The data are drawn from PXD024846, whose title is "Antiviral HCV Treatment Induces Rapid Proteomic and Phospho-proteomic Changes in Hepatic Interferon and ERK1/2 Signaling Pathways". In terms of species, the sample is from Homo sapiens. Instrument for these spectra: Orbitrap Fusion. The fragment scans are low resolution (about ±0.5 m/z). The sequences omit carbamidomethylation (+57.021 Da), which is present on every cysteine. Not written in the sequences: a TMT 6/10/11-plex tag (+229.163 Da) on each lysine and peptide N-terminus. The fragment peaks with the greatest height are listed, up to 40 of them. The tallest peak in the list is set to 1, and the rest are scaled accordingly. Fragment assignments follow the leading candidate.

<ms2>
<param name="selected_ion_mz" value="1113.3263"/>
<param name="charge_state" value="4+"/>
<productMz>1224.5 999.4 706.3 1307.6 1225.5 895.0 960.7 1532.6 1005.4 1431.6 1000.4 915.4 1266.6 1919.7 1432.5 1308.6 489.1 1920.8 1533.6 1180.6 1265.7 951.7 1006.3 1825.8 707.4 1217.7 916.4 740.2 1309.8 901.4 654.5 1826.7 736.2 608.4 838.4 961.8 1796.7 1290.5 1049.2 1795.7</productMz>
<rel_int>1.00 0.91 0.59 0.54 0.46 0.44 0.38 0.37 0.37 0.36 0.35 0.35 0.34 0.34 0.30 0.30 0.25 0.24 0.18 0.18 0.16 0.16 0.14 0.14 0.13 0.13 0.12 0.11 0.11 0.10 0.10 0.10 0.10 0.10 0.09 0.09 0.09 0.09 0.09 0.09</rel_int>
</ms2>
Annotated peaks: none made
Ranking: none found